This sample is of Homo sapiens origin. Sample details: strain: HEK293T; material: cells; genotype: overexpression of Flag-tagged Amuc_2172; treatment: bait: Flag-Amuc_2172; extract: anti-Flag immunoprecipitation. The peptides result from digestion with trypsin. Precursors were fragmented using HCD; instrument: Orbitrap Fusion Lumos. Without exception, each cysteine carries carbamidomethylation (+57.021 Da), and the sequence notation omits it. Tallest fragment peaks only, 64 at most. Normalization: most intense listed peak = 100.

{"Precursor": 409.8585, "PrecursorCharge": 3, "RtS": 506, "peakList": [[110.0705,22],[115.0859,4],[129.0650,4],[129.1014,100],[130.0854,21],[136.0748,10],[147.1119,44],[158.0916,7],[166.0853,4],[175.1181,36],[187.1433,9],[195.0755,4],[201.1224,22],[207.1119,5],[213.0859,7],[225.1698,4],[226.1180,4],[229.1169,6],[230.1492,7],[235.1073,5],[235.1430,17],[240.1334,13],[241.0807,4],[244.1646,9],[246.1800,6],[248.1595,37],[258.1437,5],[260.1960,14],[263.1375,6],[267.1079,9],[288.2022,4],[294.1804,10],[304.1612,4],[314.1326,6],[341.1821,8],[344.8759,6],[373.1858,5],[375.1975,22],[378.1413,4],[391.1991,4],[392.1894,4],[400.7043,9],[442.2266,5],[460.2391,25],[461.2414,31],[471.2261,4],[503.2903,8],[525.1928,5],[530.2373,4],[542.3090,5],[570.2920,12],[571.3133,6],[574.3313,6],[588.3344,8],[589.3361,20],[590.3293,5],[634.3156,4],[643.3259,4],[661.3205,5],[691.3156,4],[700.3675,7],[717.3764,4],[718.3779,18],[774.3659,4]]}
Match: HEEEEAKAER
Assignment confidence: 0.99
Modifications: none
Chemical formula: C49H78N16O21
Cleavages seen: 7 of 9
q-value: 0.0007
Source protein: Proteasome subunit alpha type-4 (PSMA4, P25789)
Residues: 240-249
Organism: Homo sapiens
Ions assigned: 175.1181 -> y(1) +R, 304.1612 -> y(2) +E, 375.1975 -> y(3) +A, 503.2903 -> y(4) +K, 574.3313 -> y(5) +A, 267.1079 -> b(2) +HE, 525.1928 -> b(4) +EE, 158.0916 -> y(1)-NH3, 378.1413 -> b(3)-H2O, 110.0705 -> imm H